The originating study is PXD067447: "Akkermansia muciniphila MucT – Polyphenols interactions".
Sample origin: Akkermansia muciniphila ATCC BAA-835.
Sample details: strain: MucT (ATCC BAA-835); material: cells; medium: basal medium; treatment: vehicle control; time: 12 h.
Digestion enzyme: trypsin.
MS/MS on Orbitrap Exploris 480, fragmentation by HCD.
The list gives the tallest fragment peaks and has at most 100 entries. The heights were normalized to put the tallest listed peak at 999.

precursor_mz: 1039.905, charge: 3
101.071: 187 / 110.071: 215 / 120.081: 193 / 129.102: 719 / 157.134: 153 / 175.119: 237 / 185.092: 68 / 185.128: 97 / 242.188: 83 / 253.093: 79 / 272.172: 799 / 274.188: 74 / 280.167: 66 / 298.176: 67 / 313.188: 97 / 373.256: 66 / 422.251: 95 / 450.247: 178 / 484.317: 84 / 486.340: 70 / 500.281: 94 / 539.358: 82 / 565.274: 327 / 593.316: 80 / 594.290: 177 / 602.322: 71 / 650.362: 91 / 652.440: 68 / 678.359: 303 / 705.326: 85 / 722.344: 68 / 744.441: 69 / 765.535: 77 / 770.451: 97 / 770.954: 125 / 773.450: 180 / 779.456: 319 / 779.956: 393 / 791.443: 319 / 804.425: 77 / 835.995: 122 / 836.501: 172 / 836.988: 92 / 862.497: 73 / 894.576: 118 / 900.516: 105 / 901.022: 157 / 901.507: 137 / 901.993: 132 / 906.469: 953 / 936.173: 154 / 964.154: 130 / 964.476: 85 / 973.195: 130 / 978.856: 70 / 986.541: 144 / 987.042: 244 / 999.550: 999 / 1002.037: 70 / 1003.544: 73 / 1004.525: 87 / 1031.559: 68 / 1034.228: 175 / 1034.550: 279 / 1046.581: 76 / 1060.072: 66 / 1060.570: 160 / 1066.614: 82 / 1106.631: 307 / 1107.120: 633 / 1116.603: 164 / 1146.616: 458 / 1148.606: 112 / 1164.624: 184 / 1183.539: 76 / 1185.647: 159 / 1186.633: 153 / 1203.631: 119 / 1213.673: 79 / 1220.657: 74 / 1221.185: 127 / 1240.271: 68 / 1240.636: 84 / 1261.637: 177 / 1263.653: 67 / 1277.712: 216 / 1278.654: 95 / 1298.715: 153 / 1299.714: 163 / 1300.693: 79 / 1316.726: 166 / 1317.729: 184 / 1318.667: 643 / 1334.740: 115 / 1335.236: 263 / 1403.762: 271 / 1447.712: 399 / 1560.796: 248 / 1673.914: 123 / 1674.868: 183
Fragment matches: 175.119 -> y1 | 274.188 -> y2 | 373.256 -> y3 | 486.340 -> y4 | 773.450 -> y7 | 999.550 -> y9 | 500.281 -> y9 2+ | 1146.616 -> y10 | 1261.637 -> y11 | 1318.667 -> y12 | 1447.712 -> y13 | 1560.796 -> y14 | 1334.740 -> y24 2+ | 185.128 -> b2 | 313.188 -> b3 | 450.247 -> b4 | 565.274 -> b5 | 678.359 -> b6 | 791.443 -> b7 | 906.469 -> b8 | 1116.603 -> b10 | 1203.631 -> b11 | 602.322 -> b11 2+ | 1316.726 -> b12 | 779.456 -> b14 2+ | 835.995 -> b15 2+ | 900.516 -> b16 2+ | 986.541 -> b18 2+ | 1060.072 -> b19 2+ | 593.316 -> b11-H2O 2+ | 1298.715 -> b12-H2O | 770.451 -> b14-H2O 2+ | 1164.624 -> b21-NH3 2+ | 157.134 -> a2 | 422.251 -> a4 | 650.362 -> a6 | 1034.228 -> parent-NH3 3+ | 242.188 -> LK internal | 253.093 -> HD internal | 280.167 -> PLS-H2O internal | 298.176 -> PLS internal | 484.317 -> KLLE internal | 539.358 -> PLSLK internal | 652.440 -> PLSLKL internal | 101.071 -> Imm-Q | 110.071 -> Imm-H | 120.081 -> Imm-F | 770.954 -> b14-H2O 2+ 13C | 779.956 -> b14 2+ 13C | 836.501 -> b15 2+ 13C | 901.022 -> b16 2+ 13C | 987.042 -> b18 2+ 13C | 1060.570 -> b19 2+ 13C | 1299.714 -> b12-H2O 13C | 1317.729 -> b12 13C | 1335.236 -> y24 2+ 13C
Rank 1: AIQHDLLDPLSLKLLEGDFPEGTEIVVR (confidence 99%)
Modified residues: none | Molecular formula: C141H229N35O44 | Explained intensity: 62% | Bond coverage: 21 of 27 | Source protein: Chaperone protein ClpB (clpB, B2UQD4) | Organism: Akkermansia muciniphila